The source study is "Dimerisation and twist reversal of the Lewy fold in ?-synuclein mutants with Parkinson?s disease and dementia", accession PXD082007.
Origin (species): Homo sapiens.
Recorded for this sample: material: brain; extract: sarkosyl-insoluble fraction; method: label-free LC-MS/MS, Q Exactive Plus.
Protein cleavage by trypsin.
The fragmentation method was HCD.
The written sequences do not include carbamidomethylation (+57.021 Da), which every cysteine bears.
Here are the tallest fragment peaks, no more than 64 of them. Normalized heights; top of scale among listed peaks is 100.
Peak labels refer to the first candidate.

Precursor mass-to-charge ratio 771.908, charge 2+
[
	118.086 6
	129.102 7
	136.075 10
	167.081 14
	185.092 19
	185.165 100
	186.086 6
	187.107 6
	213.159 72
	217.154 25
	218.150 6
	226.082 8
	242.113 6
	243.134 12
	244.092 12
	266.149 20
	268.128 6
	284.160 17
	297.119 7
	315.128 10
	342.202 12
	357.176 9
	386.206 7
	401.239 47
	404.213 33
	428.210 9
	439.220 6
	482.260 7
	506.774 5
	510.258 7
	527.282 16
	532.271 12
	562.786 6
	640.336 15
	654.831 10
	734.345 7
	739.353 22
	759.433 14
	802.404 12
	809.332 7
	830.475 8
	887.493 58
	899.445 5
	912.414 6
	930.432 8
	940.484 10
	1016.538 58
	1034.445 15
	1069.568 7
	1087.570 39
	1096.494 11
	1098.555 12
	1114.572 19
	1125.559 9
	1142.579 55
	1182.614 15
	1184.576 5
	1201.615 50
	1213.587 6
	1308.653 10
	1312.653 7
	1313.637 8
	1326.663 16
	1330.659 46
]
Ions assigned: y(1) +V = 118.086 | y(2) +V = 217.154 | y(4) +PS = 401.239 | y(7) +RTT = 759.433 | y(8) +A = 830.475 | y(9) +G = 887.493 | y(10) +E = 1016.538 | y(11) +A = 1087.570 | y(12) +N = 1201.615 | y(13) +E = 1330.659 | b(2) +VL = 213.159 | b(3) +E = 342.202 | b(5) +NA = 527.282 | b(9) = 940.484 | b(11) +TT = 1142.579 | b(13) +PS = 1326.663 | y(11)-H2O = 1069.568 | y(13)-H2O = 1312.653 | y(13)-NH3 = 1313.637 | b(4)-NH3 = 439.220 | b(5)-NH3 = 510.258 | b(11)-NH3 = 1125.559 | b(11)-H2O²⁺ = 562.786 | b(13)-H2O = 1308.653 | b(13)-H2O²⁺ = 654.831 | a(2) = 185.165 | int PS-H2O = 167.081 | int PS = 185.092 | int NA = 186.086 | int SV = 187.107 | int EN-H2O = 226.082 | int LE = 243.134 | int EN = 244.092 | int PSV-H2O = 266.149 | int PSV = 284.160 | int ENA-H2O = 297.119 | int ENA = 315.128 | int LEN = 357.176
Leading candidate: VLENAEGARTTPSVV 99%
Modifications: none
Monoisotopic mass: 1541.8049 Da
Neutral mass: 1541.801 Da
Residues whose order the peaks leave open: V1-L2, P12-S13